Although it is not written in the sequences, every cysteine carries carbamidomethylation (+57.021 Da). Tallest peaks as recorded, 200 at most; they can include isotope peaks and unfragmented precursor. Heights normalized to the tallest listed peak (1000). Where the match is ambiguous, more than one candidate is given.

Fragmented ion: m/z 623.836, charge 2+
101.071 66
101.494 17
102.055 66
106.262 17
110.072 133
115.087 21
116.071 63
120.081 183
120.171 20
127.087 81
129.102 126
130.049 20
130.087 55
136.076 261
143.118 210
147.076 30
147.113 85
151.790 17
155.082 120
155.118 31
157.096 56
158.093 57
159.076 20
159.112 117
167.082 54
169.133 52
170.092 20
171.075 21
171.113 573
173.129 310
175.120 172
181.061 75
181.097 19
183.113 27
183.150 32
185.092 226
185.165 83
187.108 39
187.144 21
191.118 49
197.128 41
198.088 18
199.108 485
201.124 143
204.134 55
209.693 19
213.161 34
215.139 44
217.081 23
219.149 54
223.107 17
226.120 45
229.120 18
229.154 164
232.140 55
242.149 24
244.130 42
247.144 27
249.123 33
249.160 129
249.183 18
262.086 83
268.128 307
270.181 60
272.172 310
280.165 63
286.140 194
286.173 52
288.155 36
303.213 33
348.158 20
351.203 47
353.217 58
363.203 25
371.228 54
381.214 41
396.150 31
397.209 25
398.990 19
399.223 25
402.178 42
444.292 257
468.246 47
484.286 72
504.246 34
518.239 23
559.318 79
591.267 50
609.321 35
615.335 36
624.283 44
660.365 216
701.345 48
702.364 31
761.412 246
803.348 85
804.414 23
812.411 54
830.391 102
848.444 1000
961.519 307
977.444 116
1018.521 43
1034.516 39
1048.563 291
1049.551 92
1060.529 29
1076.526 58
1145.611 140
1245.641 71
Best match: TPSISTTDLVGR 99%
Formula: C52H91N15O20
Calculated monoisotopic mass: 1245.6565 Da
Cleavages seen: 10 of 11
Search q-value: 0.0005
Protein match: ethanolamine-phosphate cytidylyltransferase (DASC09_017290, A0AAV5QI48)
Residues the ladder does not order: L9-V10
Labelled peaks:
* 175.120 = y1+
* 232.140 = y2+
* 444.292 = y4+
* 559.318 = y5+
* 660.365 = y6+
* 761.412 = y7+
* 381.214 = y7++
* 848.444 = y8+
* 961.519 = y9+
* 1048.563 = y10+
* 1145.611 = y11+
* 199.108 = b2+
* 286.140 = b3+
* 399.223 = b4+
* 158.093 = y1-NH3+
* 181.097 = b2-H2O+
* 268.128 = b3-H2O+
* 468.246 = b5-H2O+
* 171.113 = a2+
* 371.228 = a4+
* 129.102 = internal VG-CO
* 157.096 = internal VG
* 167.082 = internal PS-H2O
* 173.129 = internal SI-CO
* 183.113 = internal SI-H2O
* 185.092 = internal PS
* 185.165 = internal LV-CO
* 201.124 = internal SI
* 213.161 = internal LV
* 217.081 = internal TD
* 229.120 = internal DL
* 270.181 = internal LVG
* 288.155 = internal SIS

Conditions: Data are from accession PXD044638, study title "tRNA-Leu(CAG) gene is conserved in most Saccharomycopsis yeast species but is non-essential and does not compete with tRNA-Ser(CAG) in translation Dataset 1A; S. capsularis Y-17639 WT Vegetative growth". Source species: Saccharomycopsis capsularis. The sample: strain: NRRL Y-17639; genotype: wild type; material: cells; medium: YPD agar; time: vegetative growth, 3 days. Digestion protease: trypsin. MS used: Q Exactive. Note that fragments of known charge are reported as if singly charged.